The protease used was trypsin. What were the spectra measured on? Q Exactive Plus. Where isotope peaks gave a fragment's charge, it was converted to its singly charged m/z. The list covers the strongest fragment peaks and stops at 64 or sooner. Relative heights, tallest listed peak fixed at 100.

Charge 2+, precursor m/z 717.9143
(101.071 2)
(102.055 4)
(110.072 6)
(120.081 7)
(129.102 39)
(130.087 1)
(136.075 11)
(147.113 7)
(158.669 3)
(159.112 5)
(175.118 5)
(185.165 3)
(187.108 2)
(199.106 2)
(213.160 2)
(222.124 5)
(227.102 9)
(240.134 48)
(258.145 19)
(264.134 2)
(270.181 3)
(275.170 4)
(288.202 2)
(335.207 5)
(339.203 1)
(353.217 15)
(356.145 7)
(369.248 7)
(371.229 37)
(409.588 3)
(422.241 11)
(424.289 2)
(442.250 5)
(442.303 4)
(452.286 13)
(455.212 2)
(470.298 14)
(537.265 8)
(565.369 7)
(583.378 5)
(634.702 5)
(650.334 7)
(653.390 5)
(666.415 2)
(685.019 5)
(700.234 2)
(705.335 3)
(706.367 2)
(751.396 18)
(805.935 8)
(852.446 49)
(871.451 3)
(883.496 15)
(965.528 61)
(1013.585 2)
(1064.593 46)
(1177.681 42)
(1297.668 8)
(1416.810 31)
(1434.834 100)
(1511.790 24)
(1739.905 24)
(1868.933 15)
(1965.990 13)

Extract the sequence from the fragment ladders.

Precursor neutral mass is 1433.814 Da (m/z 717.9143, charge state 2+).

y fragments, read from the C-terminus, starting with one water and one proton (19.018):
y1 147.113: +128.095 = K
y2 275.170: +128.057 = Q
y3 422.241: +147.071 = F
y4 537.265: +115.024 = D
y6 751.396: +214.131 = a gap that fits L/I + T (order open)
y7 852.446: +101.050 = T
y8 965.528: +113.082 = L/I
y9 1064.593: +99.065 = V
y10 1177.681: +113.088 = L/I
Last y ion to whole peptide (MH+): 257.14 = a gap that fits E + K, or R + T (order open)

b ions read from the N-terminal end; the starting point is a proton (1.007):
b2 258.145: +257.138 = a gap that fits E + K, or R + T (order open)
b3 371.229: +113.084 = L/I
b4 470.298: +99.069 = V
b5 583.378: +113.080 = L/I
b(n) 1013.585: +430.207 = a stretch that the mass alone does not identify
From the last b ion up to MH+ less water: 403.23 = a stretch that the mass alone does not identify

These singly charged ions give only part of the sequence: [257.138 Da]LVLT[214.131 Da]DFQK. Read L as L or I.

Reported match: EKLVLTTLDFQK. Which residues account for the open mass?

- EK: calculated 257.138, observed 257.138
- TL: calculated 214.132, observed 214.131
Whole peptide: calculated 1433.813 Da, measured 1433.814.

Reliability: firm
Interpreted peaks: {"y8": 965.528, "y7": 852.446, "b2-H2O": 240.134, "y9": 1064.593, "y10": 1177.681, "y1-H2O": 129.102, "b3": 371.229, "b2": 258.145, "y6": 751.396, "b3-H2O": 353.217, "b4": 470.298, "b4-H2O": 452.286, "y3": 422.241, "y4": 537.265, "b5-H2O": 565.369, "y1": 147.113, "imm(F)": 120.081, "b5": 583.378, "y11 2+": 653.390, "a4": 442.303, "y2": 275.170, "a1": 102.055, "internal LV-CO": 185.165, "b9": 1013.585, "internal LV": 213.160, "imm(Q)": 101.071, "b6-H2O": 666.415, "y1-NH3": 130.087}